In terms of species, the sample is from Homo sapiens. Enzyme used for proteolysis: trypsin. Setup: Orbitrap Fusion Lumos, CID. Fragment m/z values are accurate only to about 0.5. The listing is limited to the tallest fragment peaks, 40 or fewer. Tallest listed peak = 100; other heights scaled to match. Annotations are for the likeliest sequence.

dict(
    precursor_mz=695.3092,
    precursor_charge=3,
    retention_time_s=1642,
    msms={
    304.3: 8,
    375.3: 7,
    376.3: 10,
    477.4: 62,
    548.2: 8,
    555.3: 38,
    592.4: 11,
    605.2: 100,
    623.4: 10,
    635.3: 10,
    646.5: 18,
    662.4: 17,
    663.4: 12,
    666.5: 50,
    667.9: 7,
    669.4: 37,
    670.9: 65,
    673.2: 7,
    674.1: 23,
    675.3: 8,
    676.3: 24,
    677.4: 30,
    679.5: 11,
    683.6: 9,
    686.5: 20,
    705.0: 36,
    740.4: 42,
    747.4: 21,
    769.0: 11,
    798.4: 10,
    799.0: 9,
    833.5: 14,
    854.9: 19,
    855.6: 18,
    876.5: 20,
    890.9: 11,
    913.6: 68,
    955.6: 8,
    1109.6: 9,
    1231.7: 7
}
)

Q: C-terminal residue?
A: Arginine, R.

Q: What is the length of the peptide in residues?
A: Its length is 16 residues.

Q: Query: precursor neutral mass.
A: 2082.906 Da; that is (m/z − 1.00728) times 3.

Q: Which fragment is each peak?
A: [(304.3, "y2 +ER"), (548.2, "y4 +ED"), (676.3, "y6 +AG"), (747.4, "y7 +A"), (876.5, "y8 +E"), (1109.6, "b7"), (555.3, "b7^2+"), (669.4, "b9^2+ +VE"), (705.0, "b10^2+ +A"), (740.4, "b11^2+ +A"), (769.0, "b12^2+ +G"), (890.9, "b14^2+ +ED"), (955.6, "b15^2+ +E"), (605.2, "b8^2+ or y5"), (833.5, "b5 or b13^2+")]

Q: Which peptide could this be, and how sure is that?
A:
#1 (tmt)-QQM(ox)AEEM(ox)VEAAGEDER | very strong

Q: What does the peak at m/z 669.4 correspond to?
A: m/z 669.4 is identified as b9^2+, representing the first 9 residues (QQMAEEMVE), charge 2+.

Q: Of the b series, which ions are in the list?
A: b7, b9, b10, b11, b12, b14 and b15.

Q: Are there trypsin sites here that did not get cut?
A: Zero.

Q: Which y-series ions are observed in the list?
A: y2, y4, y6, y7 and y8.